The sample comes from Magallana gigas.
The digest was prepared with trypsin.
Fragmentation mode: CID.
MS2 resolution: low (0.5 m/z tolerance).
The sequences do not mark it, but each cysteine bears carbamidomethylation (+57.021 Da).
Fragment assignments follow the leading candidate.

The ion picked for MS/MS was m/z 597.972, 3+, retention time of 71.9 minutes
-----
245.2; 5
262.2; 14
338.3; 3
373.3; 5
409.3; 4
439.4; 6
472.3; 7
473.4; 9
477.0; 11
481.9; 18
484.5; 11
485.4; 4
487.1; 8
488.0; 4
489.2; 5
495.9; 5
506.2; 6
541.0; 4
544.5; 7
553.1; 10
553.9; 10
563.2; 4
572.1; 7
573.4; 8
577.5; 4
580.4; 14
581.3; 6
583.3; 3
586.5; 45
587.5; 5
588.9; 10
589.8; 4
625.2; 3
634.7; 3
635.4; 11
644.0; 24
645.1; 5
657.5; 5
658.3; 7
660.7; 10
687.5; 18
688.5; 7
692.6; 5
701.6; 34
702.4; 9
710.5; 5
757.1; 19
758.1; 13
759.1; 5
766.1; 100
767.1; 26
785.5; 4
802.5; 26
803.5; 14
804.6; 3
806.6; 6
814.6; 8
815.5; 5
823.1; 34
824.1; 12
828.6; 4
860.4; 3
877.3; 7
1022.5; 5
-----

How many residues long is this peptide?
Number of residues: 15.

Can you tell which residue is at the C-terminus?
Lysine, K.

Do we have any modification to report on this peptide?
None.

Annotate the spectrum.
373.3: y3 | 472.3: y4 | 573.4: y5 | 687.5: y6 | 802.5: y7 | 644.0: y11++ | 701.6: y12++ | 766.1: y13++ | 823.1: y14++ | 262.2: b2 | 506.2: b4 | 877.3: b7 | 439.4: b7++ | 495.9: b8++ | 553.1: b9++ | 660.7: b11++ | 710.5: b12++ | 757.1: y13-H2O++ | 489.2: b4-NH3 | 487.1: b8-H2O++ or b8-NH3++ | 688.5: y6 isotope | 803.5: y7 isotope

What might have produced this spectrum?
FNEDQKDIDNTVILK
Probability correct: 90%

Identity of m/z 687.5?
That's y6 at m/z 687.5, in other words the last 6 residues (NTVILK), charge 1+.

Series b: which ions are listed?
b2, b4, b7, b8, b9, b11 and b12.

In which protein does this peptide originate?
Sushi, von Willebrand factor type A, EGF and pentraxin domain-containing protein 1 (A0A8W8JQB4), residues 2327 to 2341.

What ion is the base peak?
Peak m/z 766.1 -> y13++: the last 13 residues (EDQKDIDNTVILK), charge 2+.